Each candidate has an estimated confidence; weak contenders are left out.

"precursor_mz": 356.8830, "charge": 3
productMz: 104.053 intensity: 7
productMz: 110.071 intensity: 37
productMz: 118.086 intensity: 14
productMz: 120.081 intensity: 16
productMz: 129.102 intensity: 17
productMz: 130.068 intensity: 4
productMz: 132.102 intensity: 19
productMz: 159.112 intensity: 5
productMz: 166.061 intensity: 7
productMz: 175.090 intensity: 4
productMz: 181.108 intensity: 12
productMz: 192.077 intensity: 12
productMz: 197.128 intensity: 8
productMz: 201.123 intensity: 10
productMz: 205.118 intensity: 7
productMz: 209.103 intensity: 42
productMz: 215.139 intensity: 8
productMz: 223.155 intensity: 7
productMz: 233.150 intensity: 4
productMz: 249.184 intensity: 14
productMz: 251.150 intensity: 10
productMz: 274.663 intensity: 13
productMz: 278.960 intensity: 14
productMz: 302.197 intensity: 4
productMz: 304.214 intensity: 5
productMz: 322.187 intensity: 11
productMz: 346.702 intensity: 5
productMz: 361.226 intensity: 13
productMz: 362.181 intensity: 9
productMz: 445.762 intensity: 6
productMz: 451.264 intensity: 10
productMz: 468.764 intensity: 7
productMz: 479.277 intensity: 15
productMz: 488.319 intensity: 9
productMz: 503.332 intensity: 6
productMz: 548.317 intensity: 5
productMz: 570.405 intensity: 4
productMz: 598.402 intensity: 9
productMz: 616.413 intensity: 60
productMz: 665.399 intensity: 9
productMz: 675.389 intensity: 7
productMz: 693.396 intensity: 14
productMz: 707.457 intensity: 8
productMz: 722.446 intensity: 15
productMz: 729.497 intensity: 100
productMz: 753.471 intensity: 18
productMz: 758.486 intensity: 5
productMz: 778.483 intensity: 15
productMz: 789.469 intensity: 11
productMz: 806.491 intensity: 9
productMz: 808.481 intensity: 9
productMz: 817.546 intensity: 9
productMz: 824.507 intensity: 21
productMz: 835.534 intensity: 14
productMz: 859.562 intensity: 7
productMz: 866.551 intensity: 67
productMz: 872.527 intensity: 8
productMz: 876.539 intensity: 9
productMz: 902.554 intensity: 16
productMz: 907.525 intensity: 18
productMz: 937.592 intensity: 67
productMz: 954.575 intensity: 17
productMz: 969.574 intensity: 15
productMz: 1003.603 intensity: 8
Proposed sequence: MAHLKRVTL
Estimated confidence: 0.85
Runners-up: LMAHLKRVT (confidence 0.10)
The evidence is split between these peptides.
Modifications: none; Monoisotopic mass: 1067.6274 Da; Explained intensity: 50%; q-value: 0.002; Protein: N-chimaerin (CHN1, P15882); Position in protein: 398-406; Residues whose order the peaks leave open: R6-V7
Peak labels for the leading candidate:
104.053,immonium M
110.071,immonium H
132.102,y1
175.090,a2
181.108,internal AH-CO
201.123,internal VT
209.103,internal AH
215.139,y2-H2O
223.155,internal HL-CO
233.150,y2
251.150,internal HL
322.187,internal AHL
488.319,y4
598.402,y5-H2O
616.413,y5
729.497,y6
866.551,y7
937.592,y8

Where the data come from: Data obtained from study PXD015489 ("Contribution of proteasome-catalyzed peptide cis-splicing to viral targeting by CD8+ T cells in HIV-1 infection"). Species sampled: Homo sapiens. Conditions of this sample: strain: C8166; material: T cell line cells; treatment: uninfected; extract: HLA class I-bound peptides (W6/32 immunoprecipitation). Keep in mind that nobody digested this sample with a protease before measuring it. The measurements were made on Orbitrap Fusion Lumos.